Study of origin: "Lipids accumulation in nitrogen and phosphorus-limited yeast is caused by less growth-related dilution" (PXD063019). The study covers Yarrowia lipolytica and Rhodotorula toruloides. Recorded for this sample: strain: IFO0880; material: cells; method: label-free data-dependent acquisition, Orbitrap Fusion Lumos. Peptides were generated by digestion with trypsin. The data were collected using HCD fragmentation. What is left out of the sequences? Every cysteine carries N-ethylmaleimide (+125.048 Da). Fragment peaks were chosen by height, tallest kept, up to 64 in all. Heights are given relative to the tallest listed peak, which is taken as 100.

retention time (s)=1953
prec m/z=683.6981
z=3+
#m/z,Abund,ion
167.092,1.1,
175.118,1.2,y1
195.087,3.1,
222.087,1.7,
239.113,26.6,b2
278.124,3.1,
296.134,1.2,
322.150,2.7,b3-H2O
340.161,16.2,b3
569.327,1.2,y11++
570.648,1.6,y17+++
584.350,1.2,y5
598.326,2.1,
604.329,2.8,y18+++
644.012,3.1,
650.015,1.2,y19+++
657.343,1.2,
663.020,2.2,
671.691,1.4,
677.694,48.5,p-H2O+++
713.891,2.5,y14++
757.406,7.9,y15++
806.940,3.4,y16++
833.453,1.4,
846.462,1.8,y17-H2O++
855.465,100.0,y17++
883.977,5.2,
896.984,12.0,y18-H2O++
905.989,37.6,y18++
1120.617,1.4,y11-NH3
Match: THTPVSTSTPSGVGRPVNVR (confidence 90%)
Mods: none
Formula: C86H145N29O29
Precursor error: -1.9 ppm
Matched intensity: 91%
Bond coverage: 9 of 19
Neutral mass: 2048.072 Da
Residues whose order the peaks leave open: T7-T9, P10-R15, P16-V19